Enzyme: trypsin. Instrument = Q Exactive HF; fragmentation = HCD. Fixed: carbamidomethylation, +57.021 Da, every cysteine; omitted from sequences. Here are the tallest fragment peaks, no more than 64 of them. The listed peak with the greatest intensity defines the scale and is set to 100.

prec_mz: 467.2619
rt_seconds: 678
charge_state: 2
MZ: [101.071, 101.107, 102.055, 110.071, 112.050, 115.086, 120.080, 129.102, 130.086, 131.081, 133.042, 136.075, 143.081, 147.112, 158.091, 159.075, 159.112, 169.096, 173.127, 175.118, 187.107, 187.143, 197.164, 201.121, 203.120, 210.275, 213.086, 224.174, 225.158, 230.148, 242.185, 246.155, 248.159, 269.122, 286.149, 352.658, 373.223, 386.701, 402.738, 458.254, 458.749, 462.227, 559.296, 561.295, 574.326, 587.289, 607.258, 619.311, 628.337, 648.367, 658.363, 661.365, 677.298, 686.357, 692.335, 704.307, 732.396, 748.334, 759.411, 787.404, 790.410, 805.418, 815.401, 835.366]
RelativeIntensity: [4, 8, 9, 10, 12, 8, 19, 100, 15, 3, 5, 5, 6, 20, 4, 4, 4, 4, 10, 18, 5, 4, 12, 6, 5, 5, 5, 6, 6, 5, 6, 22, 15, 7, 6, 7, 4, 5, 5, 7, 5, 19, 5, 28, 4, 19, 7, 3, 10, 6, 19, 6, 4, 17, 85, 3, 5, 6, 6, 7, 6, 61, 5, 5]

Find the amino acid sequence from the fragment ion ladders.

The precursor, m/z 467.2619 with charge state 2+, has neutral mass 932.509 Da.

Take water plus a proton (19.018) as the start and read the y series from the C-terminus:
y1 175.118: +156.100 = R
y2 246.155: +71.037 = A
y4 462.227: +216.072 = a gap (could be D + T, or E + S, in either order)
y5 561.295: +99.068 = V
y6 692.335: +131.040 = M
y7 805.418: +113.083 = L/I
Difference between MH+ and the last y ion: 128.10 = K

b series (read from the N-terminus; start 1.007, a proton):
b2 242.185: +241.178 = a gap (could be K + L/I, in either order)
b3 373.223: +131.038 = M

These steps get as far as KLMV[216.072 Da]AR, leaving the gaps open. Each L may be isoleucine.

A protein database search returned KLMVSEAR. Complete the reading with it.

The gap of 216.072 is SE, calculated 216.075.
Its calculated mass is 932.511 Da, and the precursor gives 932.509.

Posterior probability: 99%
Annotation:
ion	m/z
y1 +R	175.118
y2 +A	246.155
y4 +SE	462.227
y5 +V	561.295
y6 +M	692.335
y7 +L	805.418
b2 +KL	242.185
b3 +M	373.223
y1-NH3	158.091
y7-H2O	787.404
b2-H2O	224.174
b2-NH3	225.158
a1	101.107
prec-H2O^2	458.254
prec-NH3^2	458.749
imm(E)	102.055